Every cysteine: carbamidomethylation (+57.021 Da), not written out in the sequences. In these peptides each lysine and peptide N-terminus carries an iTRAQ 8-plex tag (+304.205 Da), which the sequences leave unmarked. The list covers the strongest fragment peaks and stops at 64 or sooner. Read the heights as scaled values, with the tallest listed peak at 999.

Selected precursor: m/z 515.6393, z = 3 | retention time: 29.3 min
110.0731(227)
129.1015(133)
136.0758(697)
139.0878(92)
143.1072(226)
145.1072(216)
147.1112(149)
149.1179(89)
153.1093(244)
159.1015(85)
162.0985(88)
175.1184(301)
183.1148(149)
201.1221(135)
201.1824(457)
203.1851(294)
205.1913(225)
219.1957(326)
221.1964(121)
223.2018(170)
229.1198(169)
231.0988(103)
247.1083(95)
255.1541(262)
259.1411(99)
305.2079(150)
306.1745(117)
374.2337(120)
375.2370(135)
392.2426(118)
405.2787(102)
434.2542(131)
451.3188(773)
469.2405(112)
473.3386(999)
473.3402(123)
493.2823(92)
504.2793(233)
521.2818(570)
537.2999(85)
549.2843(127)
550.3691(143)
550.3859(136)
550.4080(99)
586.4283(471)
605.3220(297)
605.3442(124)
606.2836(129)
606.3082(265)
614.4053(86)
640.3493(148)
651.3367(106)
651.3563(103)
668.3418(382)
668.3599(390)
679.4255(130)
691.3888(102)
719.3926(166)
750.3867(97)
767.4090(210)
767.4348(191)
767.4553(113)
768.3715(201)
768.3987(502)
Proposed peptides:
#1 SEFVVEVK (prob. 0.99)
Molecular formula: C57[13C]14H117N15[15N]2O20
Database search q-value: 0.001
From protein: Melanoma cell adhesion molecule (MCAM, A0ABI7YRR8)
Protein's organism: Felis catus
Observed mass: 1543.896 Da
Stretches of unproven order: none
Peaks accounted for: 451.3188 -> y1 | 550.3859 -> y2 | 679.4255 -> y3 | 392.2426 -> b1 | 521.2818 -> b2 | 668.3599 -> b3 | 767.4348 -> b4 | 640.3493 -> a3

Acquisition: Biological source: Felis catus. Enzymatic digestion was performed using trypsin. The data come from TripleTOF 5600.